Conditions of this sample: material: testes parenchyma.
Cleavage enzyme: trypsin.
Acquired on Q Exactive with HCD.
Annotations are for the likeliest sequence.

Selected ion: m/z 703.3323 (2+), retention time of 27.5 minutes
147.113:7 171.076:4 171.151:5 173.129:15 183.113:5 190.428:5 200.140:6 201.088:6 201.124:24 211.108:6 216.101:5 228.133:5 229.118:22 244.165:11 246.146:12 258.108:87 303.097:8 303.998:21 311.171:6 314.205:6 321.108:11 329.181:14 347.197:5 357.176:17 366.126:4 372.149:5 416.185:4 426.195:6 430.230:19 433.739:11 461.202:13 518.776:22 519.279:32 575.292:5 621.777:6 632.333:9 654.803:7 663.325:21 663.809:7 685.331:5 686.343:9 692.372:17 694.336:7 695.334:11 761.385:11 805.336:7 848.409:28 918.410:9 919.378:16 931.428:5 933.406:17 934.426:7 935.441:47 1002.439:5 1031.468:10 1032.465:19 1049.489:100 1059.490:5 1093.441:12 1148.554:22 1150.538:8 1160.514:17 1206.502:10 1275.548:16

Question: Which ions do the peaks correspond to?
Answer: AE internal = 201.088, y2-H2O = 228.133, y2-NH3 = 229.118, y2 = 246.146, b3 = 258.108, y3-H2O = 329.181, y3 = 347.197, b4 = 357.176, y5 = 632.333, parent-H2O(2+) = 694.336, y6 = 761.385, y7 = 848.409, y8-NH3 = 918.410, y8 = 935.441, y9-H2O = 1031.468, y9-NH3 = 1032.465, y9 = 1049.489, b10 = 1059.490, y10 = 1148.554, b11 = 1160.514

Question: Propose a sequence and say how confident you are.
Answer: {"GAEVNSSERETNI": "99%"}
Looks chimeric with: TVLC[+57.0215]GTC[+57.0215]GQPADK, 2+, precursor 703.82. Ions: y1 = 147.113, b2 = 201.124, b3 = 314.205, y4 = 430.230, y9 = 933.406, y10 = 1093.441